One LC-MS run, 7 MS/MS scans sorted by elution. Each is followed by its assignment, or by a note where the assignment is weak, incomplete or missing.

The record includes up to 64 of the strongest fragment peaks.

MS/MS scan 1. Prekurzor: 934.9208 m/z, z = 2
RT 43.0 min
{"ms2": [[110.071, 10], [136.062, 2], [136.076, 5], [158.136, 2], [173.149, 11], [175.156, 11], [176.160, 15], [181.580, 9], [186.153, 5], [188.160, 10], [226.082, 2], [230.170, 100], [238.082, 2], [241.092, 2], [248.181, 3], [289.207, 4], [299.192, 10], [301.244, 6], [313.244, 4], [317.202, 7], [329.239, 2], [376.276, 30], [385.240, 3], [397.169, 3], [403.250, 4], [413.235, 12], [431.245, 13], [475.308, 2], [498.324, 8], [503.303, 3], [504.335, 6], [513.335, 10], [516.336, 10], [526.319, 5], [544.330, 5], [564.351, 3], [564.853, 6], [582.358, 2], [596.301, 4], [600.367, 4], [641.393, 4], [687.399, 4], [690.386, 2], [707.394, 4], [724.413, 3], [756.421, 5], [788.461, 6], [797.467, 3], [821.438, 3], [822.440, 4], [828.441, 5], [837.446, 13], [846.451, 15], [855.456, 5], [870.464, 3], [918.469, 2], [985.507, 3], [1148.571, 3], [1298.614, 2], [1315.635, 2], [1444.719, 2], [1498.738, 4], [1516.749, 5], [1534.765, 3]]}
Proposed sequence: [+229.1629]-SNIY[+79.9663]NNS[+79.9663]SSHK[+229.1629]
Reliability: good
Theoretical neutral mass: 1867.8273 Da
Matched intensity: 50%
Source protein: Uncharacterized protein (PF3D7_0822900, Q8IB63)
Organism: Plasmodium falciparum
Order not fixed by the main ion series: Y4-S7
Annotation: 230.170 = whole tag | 376.276 = y1 | 431.245 = b2 | 413.235 = b2-18 | 513.335 = y2 | 110.071 = imm(H) | 516.336 = a3 | 317.202 = b1 | 544.330 = b3 | 136.076 = imm(Y) | 756.421 = y5-98 | 526.319 = b3-18 | 289.207 = a1 | 600.367 = y3 | 687.399 = y4 | 403.250 = a2 | 870.464 = y6-98 | 582.358 = y3-18

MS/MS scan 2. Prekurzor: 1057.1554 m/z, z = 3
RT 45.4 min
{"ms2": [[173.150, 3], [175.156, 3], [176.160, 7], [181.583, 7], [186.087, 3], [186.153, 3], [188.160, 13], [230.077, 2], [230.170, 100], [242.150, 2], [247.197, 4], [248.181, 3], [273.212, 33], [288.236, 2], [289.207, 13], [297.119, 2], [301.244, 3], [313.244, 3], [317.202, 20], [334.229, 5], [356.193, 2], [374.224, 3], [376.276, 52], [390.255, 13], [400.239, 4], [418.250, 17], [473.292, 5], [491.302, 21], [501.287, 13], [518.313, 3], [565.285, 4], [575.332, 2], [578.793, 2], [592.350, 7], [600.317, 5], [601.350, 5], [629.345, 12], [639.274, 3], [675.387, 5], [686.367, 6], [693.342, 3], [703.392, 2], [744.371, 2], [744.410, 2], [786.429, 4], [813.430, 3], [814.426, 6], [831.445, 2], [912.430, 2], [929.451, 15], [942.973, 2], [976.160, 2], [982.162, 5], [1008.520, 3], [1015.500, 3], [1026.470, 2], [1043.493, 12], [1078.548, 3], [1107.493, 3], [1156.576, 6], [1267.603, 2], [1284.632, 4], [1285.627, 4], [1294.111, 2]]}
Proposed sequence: [+229.1629]-STM[+15.9949]QGQDNIQINSERATGS[+79.9663]SM[+15.9949]TDK[+229.1629]
Reliability: speculative
Runners-up: [+229.1629]-STM[+15.9949]QGQDNIQINSERATGSS[+79.9663]M[+15.9949]TDK[+229.1629] - speculative; [+229.1629]-STM[+15.9949]QGQDNIQINSERAT[+79.9663]GSSM[+15.9949]TDK[+229.1629] - speculative; [+229.1629]-STM[+15.9949]QGQDNIQINS[+79.9663]ERATGSSM[+15.9949]TDK[+229.1629] - speculative
The doubt is over which residue is modified.
Source protein: Major facilitator superfamily-related transporter, putative (PF3D7_0914700, Q8I305)
Organism: Plasmodium falciparum
Annotation (top candidate): 230.170 = whole tag | 376.276 = y1 | 491.302 = y2 | 317.202 = b1 | 418.250 = b2 | 929.451 = b7-64 | 390.255 = a2 | 501.287 = b3-64 | 289.207 = a1 | 1043.493 = b8-64 | 629.345 = b4-64 | 592.350 = y3 | 686.367 = b5-64 | 814.426 = b6-64 | 1156.576 = b9-64 | 473.292 = y2-18 | 675.387 = y4-64 | 1285.627 = b10-64 isotope | 1284.632 = b10-64 | 400.239 = b2-18 | 565.285 = b3 | 1107.493 = b8 | 693.342 = b4 | 356.193 = internal NIQ

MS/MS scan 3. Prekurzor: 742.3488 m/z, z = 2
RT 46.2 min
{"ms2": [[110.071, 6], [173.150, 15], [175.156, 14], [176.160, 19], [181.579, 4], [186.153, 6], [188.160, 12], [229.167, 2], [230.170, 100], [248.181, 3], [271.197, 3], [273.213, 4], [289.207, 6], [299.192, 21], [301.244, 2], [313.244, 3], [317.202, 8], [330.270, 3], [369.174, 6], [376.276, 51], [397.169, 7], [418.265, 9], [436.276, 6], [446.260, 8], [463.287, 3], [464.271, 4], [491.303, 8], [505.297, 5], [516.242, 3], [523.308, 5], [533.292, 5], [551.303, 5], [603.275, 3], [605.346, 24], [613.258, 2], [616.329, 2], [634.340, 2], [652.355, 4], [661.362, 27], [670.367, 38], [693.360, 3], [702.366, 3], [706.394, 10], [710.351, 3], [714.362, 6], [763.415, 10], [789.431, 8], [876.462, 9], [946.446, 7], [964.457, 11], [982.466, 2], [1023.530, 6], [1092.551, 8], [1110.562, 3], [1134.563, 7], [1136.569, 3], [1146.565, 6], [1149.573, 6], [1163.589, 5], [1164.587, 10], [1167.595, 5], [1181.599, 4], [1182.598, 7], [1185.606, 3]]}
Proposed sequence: [+229.1629]-S[+79.9663]FSM[+15.9949]TNDK[+229.1629]
Reliability: tentative
Runners-up: [+229.1629]-SFS[+79.9663]M[+15.9949]TNDK[+229.1629] - tentative
The doubt is over which residue is modified.
Source protein: Diacylglycerol kinase (PF3D7_1471400, Q8IKC5)
Organism: Plasmodium falciparum
Annotation (top candidate): 230.170 = whole tag | 376.276 = y1 | 605.346 = y3 | 706.394 = y4 | 876.462 = y6-64 | 446.260 = b2-98 | 491.303 = y2 | 789.431 = y5-64 | 397.169 = b1 | 1023.530 = y7-64 | 369.174 = a1 | 533.292 = b3-98 | 710.351 = parent-64^2 | 693.360 = parent-98^2 | 603.275 = a3 | 516.242 = a2 | 613.258 = b3-18

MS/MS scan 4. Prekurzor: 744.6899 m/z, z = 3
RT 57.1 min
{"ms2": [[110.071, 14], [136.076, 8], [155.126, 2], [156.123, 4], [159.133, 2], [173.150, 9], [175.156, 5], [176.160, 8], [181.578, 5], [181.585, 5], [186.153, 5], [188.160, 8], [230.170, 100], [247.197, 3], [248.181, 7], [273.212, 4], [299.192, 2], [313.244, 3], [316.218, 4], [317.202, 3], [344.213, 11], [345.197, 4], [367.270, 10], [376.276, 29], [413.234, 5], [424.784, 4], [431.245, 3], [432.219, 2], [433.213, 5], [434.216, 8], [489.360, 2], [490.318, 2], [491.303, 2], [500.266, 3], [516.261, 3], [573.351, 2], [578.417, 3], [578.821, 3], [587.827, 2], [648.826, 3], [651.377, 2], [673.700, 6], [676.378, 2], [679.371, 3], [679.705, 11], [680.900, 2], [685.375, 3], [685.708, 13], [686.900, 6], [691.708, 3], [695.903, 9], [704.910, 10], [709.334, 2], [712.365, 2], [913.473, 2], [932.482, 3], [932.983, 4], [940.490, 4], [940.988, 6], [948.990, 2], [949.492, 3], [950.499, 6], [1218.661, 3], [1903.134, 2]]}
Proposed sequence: [+229.1629]-NSS[+79.9663]YNNLS[+79.9663]DDK[+229.1629]K[+229.1629]
Reliability: fair
Runners-up: [+229.1629]-NSSY[+79.9663]NNLS[+79.9663]DDK[+229.1629]K[+229.1629] - speculative; [+229.1629]-NS[+79.9663]SYNNLS[+79.9663]DDK[+229.1629]K[+229.1629] - speculative
The doubt is over which residue is modified.
Source protein: PH domain-containing protein (PF3D7_1141300, Q8IHV2)
Organism: Plasmodium falciparum
Annotation (top candidate): 230.170 = whole tag | 376.276 = y1 | 344.213 = b1 | 367.270 = y2^2 | 136.076 = imm(Y) | 413.234 = b2-18 | 424.784 = y3^2 | 316.218 = a1 | 500.266 = b3-98 | 431.245 = b2 | 573.351 = y6-98^2

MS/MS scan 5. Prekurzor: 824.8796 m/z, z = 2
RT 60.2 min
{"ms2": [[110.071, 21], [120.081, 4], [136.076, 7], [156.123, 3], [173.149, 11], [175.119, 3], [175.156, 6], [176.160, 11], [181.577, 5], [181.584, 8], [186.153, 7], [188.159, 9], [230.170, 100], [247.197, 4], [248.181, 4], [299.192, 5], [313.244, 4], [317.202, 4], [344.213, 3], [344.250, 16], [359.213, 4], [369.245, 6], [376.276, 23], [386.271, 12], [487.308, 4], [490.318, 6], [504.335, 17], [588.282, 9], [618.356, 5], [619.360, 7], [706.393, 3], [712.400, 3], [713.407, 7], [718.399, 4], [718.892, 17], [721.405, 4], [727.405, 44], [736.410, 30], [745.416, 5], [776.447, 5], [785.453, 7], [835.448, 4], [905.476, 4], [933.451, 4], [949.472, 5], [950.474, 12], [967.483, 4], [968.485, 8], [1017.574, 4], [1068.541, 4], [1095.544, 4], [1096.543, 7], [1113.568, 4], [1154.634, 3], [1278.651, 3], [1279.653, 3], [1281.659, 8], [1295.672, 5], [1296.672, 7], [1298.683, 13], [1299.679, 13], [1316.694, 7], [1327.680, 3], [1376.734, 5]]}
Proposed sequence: [+229.1629]-RYS[+79.9663]S[+79.9663]FDQK[+229.1629]
Reliability: good
Theoretical neutral mass: 1647.7465 Da
Matched intensity: 31%
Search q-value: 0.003
Source protein: Uncharacterized protein (PF3D7_0307700, O97255)
Organism: Plasmodium falciparum
Order not fixed by the main ion series: Y2-F5
Annotation: 230.170 = whole tag | 376.276 = y1 | 504.335 = y2 | 386.271 = b1 | 136.076 = imm(Y) | 619.360 = y3 | 618.356 = b3-98 | 120.081 = imm(F) | 487.308 = y2-17 | 835.448 = y5-98

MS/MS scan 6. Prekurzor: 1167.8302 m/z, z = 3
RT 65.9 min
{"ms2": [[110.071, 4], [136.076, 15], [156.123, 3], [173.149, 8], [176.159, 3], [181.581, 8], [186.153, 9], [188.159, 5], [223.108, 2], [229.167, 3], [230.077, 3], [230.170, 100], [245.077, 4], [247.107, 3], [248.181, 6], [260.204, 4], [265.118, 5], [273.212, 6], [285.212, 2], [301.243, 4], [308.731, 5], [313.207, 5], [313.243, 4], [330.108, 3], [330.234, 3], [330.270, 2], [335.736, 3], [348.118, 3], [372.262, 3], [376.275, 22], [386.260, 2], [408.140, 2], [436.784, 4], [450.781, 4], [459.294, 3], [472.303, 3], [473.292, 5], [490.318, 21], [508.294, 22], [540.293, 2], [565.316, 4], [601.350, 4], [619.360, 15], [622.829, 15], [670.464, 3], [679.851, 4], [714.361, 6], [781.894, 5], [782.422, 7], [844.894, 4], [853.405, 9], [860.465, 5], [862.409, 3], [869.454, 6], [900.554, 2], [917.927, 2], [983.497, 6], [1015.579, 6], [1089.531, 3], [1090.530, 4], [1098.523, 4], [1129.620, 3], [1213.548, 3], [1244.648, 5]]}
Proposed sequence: [+229.1629]-M[+15.9949]K[+229.1629]TEDNDNS[+79.9663]YDEYEDDNSYENK[+229.1629]
Reliability: speculative
Runners-up: [+229.1629]-M[+15.9949]K[+229.1629]TEDNDNSY[+79.9663]DEYEDDNSYENK[+229.1629] - speculative; [+229.1629]-M[+15.9949]K[+229.1629]TEDNDNSYDEY[+79.9663]EDDNSYENK[+229.1629] - speculative
The doubt is over which residue is modified.
Source protein: Origin recognition complex subunit 2 (PF3D7_0705300, Q8IC17)
Organism: Plasmodium falciparum
Annotation (top candidate): 230.170 = whole tag | 376.275 = y1 | 490.318 = y2 | 136.076 = imm(Y) | 619.360 = y3 | 782.422 = y4 | 869.454 = y5 | 1015.579 = b5-64 | 983.497 = y6 | 1244.648 = b7-64 | 473.292 = y2-17 | 601.350 = y3-18 | 1098.523 = y7 | 1213.548 = y8 | 670.464 = b2-64 | 1129.620 = b6-64 | 900.554 = b4-64 | 408.140 = internal YDE | 540.293 = b5^2

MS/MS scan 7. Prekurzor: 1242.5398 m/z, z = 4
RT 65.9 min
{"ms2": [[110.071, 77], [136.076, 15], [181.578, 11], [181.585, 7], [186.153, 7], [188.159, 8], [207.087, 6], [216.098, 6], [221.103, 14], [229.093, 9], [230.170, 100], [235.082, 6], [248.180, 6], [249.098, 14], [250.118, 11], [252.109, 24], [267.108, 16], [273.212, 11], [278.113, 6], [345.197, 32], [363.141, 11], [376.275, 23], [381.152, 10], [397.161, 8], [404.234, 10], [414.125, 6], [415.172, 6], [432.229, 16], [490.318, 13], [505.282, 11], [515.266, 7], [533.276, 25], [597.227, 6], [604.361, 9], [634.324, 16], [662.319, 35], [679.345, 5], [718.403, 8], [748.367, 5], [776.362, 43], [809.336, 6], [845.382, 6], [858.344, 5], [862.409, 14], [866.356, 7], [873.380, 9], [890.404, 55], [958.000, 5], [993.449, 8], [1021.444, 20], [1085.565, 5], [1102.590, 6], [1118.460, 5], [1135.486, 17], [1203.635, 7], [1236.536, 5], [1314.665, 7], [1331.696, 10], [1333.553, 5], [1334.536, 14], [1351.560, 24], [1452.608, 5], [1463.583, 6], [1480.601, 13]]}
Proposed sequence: [+229.1629]-DSTENNMNTDEHNYYNNGNIS[+79.9663]SNDLENNIQTNNRNNNK[+229.1629]
Reliability: tentative
Runners-up: [+229.1629]-DSTENNMNTDEHNYYNNGNISS[+79.9663]NDLENNIQTNNRNNNK[+229.1629] - tentative; [+229.1629]-DSTENNMNTDEHNY[+79.9663]YNNGNISSNDLENNIQTNNRNNNK[+229.1629] - speculative; [+229.1629]-DSTENNMNTDEHNYY[+79.9663]NNGNISSNDLENNIQTNNRNNNK[+229.1629] - speculative
The doubt is over which residue is modified.
Source protein: Novel putative transporter 1, putative (PF3D7_0104800, Q8I291)
Organism: Plasmodium falciparum
Annotation (top candidate): 230.170 = whole tag | 110.071 = imm(H) | 890.404 = b6 | 776.362 = b5 | 662.319 = b4 | 345.197 = b1 | 533.276 = b3 | 252.109 = internal HN | 1351.560 = b10 | 376.275 = y1 | 1021.444 = b7 | 1135.486 = b8 | 267.108 = internal EH | 432.229 = b2 | 634.324 = a4 | 136.076 = imm(Y) | 1334.536 = b10-17 | 249.098 = internal EH-18 | 862.409 = a6 | 490.318 = y2 | 1480.601 = b11 | 250.118 = internal NY-28 | 505.282 = a3 | 363.141 = internal EHN-18 | 1331.696 = y9 | 381.152 = internal EHN | 404.234 = a2 | 873.380 = b6-17 | 229.093 = internal NN | 604.361 = y3 | 718.403 = y4 | 993.449 = a7 | 1203.635 = y8 | 1314.665 = y9-17 | 866.356 = b13^2 | 515.266 = b3-18 | 1463.583 = b11-17 | 216.098 = internal NT | 278.113 = internal NY | 415.172 = internal HNY | 1102.590 = y7 | 809.336 = b12^2 | 1085.565 = y7-17 | 748.367 = a5 | 1236.536 = b9 | 958.000 = y14^2 | 1118.460 = b8-17 | 1333.553 = b10-18 | 1452.608 = a11

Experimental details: This one is from Plasmodium falciparum 3D7. Sample conditions: strain: 3D7 DiCre PP7-HA:loxP; material: schizonts (saponin-lysed parasite pellet); medium: RPMI 1640 with Albumax II in human erythrocytes; extract: SMOAC phosphopeptide enrichment, basic reversed-phase fractionation; tmt channels: vehicle (DMSO) vs rapamycin-induced PP7 disruption, 5 each; fraction: fraction 4. The digest was prepared with trypsin. The mass spectrometer used was Orbitrap Eclipse, with HCD as the fragmentation method.